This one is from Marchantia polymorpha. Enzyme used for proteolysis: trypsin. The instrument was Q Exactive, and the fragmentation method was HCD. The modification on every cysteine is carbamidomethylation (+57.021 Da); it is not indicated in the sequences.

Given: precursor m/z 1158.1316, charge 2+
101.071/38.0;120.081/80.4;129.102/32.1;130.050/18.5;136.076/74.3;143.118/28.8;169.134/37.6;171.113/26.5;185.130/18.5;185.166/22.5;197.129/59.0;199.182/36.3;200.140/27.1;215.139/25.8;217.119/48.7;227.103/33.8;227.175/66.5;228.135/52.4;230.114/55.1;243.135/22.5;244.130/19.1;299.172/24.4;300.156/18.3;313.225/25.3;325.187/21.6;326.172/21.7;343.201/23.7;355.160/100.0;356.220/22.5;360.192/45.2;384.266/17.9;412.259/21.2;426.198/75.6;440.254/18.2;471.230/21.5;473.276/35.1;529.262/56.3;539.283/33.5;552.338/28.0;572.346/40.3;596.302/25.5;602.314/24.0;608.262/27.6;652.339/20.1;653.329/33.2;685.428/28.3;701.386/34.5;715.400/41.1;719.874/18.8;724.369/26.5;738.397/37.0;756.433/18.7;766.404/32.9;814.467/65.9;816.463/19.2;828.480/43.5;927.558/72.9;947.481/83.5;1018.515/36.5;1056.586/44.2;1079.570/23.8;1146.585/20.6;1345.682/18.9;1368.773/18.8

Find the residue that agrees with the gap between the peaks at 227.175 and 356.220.
That is a gap of 129.045, so it matches glutamate (E) (residue mass 129.043).

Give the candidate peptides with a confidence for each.
LLEPVYLVEIQAPEQALGGIY
Est. probability: 0.99

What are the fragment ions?
101.071 (imm Q) | 136.076 (imm Y) | 199.182 (a2) | 227.175 (b2) | 228.135 (internal-LGG) | 299.172 (internal-ALGG) | 326.172 (internal-EPV) | 355.160 (internal-PEQ) | 356.220 (b3) | 360.192 (internal-PVY) | 426.198 (internal-QAPE) | 473.276 (internal-PVYL) | 539.283 (internal-PEQAL) | 552.338 (b5) | 572.346 (internal-PVYLV) | 596.302 (internal-PEQALG) | 701.386 (internal-PVYLVE) | 715.400 (b6) | 828.480 (b7) | 927.558 (b8) | 947.481 (y9) | 1018.515 (y10) | 1056.586 (b9) | 1146.585 (y11) | 1368.773 (b12)